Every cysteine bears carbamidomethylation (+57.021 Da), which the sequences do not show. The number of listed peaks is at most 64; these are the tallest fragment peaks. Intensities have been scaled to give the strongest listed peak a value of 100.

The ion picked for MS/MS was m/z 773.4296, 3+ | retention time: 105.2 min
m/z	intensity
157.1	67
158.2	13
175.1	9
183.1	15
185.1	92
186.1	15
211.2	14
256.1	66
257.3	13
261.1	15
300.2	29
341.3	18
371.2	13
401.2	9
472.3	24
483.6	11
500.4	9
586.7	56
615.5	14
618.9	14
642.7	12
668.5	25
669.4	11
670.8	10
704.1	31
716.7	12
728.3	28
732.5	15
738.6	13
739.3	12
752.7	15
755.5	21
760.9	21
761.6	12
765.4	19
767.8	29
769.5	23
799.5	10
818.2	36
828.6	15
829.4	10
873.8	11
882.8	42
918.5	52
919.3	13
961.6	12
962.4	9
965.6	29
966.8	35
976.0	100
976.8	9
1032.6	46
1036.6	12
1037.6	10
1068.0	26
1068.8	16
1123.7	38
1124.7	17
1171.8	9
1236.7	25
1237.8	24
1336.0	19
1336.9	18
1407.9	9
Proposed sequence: LAALDAEDLAVISAHLQDAILR, probability 0.99
Modifications: none | Chemical formula: C102H172N28O33 | Precursor error: +1.2 ppm | Matched intensity: 55% | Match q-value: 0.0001 | Source protein: DUF2948 family protein (BK022_14920, A0A1S1P4K1) | Taxon: Methylorubrum extorquens | Neutral mass: 2317.267 Da
Fragment annotation:
* 157.1 = a2+ or y1-H2O+
* 175.1 = y1+
* 185.1 = b2+
* 256.1 = b3+
* 341.3 = a4+
* 401.2 = y3+
* 472.3 = y4+
* 618.9 = y11++
* 668.5 = y12++ or b14-H2O++
* 704.1 = y13++
* 760.9 = y14++
* 767.8 = parent-H2O+++
* 799.5 = b8+
* 818.2 = y15++
* 828.6 = y7+
* 829.4 = y7+ isotope
* 882.8 = y16++
* 965.6 = y8+
* 976.0 = y18++
* 1036.6 = y9+
* 1037.6 = y9+ isotope
* 1068.0 = y20++
* 1123.7 = y10+
* 1124.7 = y10+ isotope
* 1236.7 = y11+
* 1336.0 = y12+
* 1336.9 = y12+ isotope

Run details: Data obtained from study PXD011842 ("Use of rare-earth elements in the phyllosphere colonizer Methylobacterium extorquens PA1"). Species of origin: Methylorubrum extorquens PA1. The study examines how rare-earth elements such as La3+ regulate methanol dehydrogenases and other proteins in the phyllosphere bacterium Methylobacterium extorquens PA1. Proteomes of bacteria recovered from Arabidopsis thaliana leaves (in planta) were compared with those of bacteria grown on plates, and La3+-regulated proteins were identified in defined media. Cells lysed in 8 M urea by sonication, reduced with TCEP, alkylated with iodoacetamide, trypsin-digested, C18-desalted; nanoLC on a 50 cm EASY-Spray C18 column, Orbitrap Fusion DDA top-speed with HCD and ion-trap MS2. Sample conditions: strain: PA1; material: bacterial cells; setting: in planta (Arabidopsis thaliana phyllosphere). Proteolytic enzyme: trypsin. Instrument: Orbitrap Fusion (fragmentation by HCD). Fragment m/z values are accurate only to about 0.5.